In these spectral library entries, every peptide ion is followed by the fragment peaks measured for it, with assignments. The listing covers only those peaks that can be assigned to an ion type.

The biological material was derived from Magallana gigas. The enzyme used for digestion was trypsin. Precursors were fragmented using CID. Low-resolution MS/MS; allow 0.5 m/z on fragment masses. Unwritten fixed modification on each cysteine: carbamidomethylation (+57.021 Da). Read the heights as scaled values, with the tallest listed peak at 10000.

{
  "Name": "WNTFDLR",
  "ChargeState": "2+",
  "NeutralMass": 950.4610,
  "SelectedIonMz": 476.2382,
  "peaks": [[175.11, 181, "y1"], [284.17, 469, "b2-NH3"], [288.31, 1120, "y2"], [301.24, 590, "b2"], [467.52, 10000, "precursor-H2O++"], [550.31, 423, "y4"], [647.29, 357, "b5-NH3"], [648.29, 108, "b5-NH3 isotope"], [651.38, 1315, "y5"], [652.36, 242, "y5 isotope"], [664.30, 644, "b5"], [665.28, 176, "b5 isotope"]]
}
Probability correct: 0.99

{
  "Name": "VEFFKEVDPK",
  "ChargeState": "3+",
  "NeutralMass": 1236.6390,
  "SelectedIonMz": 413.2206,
  "peaks": [[201.13, 433, "a2"], [226.11, 404, "y2-H2O"], [229.13, 963, "b2"], [244.18, 3564, "y2"], [488.88, 298, "b8-H2O++"], [497.87, 10000, "b8++"], [505.39, 1699, "y8++"], [569.90, 367, "y9++"]]
}
Probability correct: 0.99

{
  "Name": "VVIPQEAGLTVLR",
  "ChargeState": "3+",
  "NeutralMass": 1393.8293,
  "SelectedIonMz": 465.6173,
  "peaks": [[199.09, 4564, "b2"], [288.28, 3131, "y2"], [312.31, 3233, "b3"], [333.79, 2834, "b6++"], [365.58, 3570, "y7++"], [369.40, 6193, "b7++"], [387.36, 5243, "y3"], [454.19, 7984, "b9++"], [488.35, 10000, "y4"], [504.70, 4767, "b10++"], [542.36, 4430, "y10++"], [545.35, 5345, "b11-H2O++"], [554.41, 2858, "b11++"], [598.96, 5610, "y11++"], [658.44, 5471, "y6"], [666.36, 3390, "b6"], [794.40, 3575, "b8"]]
}
Probability correct: 0.99

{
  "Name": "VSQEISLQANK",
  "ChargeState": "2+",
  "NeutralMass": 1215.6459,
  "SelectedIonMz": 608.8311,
  "peaks": [[332.30, 1139, "y3"], [444.28, 1595, "b4"], [460.30, 1690, "y4"], [557.25, 2612, "b5"], [559.20, 1221, "y10++"], [573.24, 2461, "y5"], [599.99, 10000, "precursor-H2O++"], [643.34, 1100, "y6-NH3"], [660.39, 4477, "y6"], [757.41, 1032, "b7"], [773.45, 2477, "y7"], [902.41, 1672, "y8"]]
}
Probability correct: 0.99